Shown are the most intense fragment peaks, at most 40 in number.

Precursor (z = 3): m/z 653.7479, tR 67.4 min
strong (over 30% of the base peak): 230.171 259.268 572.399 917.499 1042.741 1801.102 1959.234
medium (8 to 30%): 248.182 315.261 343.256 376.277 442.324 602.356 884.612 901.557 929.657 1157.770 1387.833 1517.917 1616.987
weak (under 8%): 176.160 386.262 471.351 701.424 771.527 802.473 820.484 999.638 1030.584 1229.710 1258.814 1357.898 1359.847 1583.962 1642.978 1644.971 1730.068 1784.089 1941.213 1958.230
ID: (tmt)-LVC(cam)VTN(deam)LK(tmt)PVK(tmt)
Reliability: 99%
Modifications: a TMT 6/10/11-plex tag on the N-terminus, carbamidomethylation on C3, deamidation on N6, a TMT 6/10/11-plex tag on K8 and a TMT 6/10/11-plex tag on K11
Molecular formula: C81[13C]12H162N17[15N]3O22S
Monoisotopic mass: 1958.2207 Da
Precursor error: +0.6 ppm
Cleavages seen: 9 of 10
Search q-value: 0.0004
Order taken from the database: P9-V10
Peak labels: tag ion (230.171); a1 (315.261); b1 (343.256); y1 (376.277); b2 (442.324); internal LK(tmt) (471.351); y3 (572.399); b3 (602.356); b4 (701.424); b5 (802.473); b6 (917.499); y4 (929.657); b7 (1030.584); y5 (1042.741); y6 (1157.770); y7 (1258.814); y8 (1357.898); a8 (1359.847); b8 (1387.833); y9 (1517.917); b10 (1583.962); y10 (1616.987); precursor (1959.234)

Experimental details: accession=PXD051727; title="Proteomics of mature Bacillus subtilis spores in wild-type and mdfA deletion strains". Species: Bacillus subtilis PY79. The sample: strain: PY79; material: mature spores; extract: high pH reversed-phase peptide fraction; fraction: 7. The protein sample was treated with trypsin for digestion. Recorded on Orbitrap Fusion.